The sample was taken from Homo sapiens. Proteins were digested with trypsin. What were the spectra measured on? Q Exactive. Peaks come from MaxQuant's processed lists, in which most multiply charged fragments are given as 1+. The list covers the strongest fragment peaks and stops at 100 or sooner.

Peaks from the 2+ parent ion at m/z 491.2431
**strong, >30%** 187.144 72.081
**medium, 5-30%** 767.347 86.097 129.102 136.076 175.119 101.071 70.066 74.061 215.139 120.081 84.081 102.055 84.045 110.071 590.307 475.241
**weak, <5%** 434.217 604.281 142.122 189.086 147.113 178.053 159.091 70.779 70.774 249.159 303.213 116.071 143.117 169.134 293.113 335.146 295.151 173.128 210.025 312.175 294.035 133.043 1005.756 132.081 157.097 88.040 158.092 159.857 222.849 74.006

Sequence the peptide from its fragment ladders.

The uncharged mass of the precursor at m/z 491.2431 (2+) is 980.472 Da.

The y series is read from the C-terminus and starts from water plus a proton (19.018):
y1 175.119: +156.101 = R
y2 312.175: +137.056 = H
y3 475.241: +163.066 = Y
y4 604.281: +129.040 = E
y5 767.347: +163.066 = Y
MH+ minus the last y ion: 214.13 = a gap that fits L/I + T (order open)

Putting the steps together: [214.13]YEYHR. This is not a full sequence.

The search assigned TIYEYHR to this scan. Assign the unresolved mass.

- TI: calculated 214.132, observed 214.13
The peptide's calculated mass is 980.472 Da.

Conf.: confident
Peak identities: 175.12 is y1, 312.18 is y2, 475.24 is y3, 604.28 is y4, 767.35 is y5, 215.14 is b2, 158.09 is y1-NH3, 295.15 is y2-NH3, 74.06 is a1, 187.14 is a2, 293.11 is internal YE, 84.05 is Imm-E-H2O, 86.10 is Imm-L/I, 102.06 is Imm-E, 110.07 is Imm-H, 136.08 is Imm-Y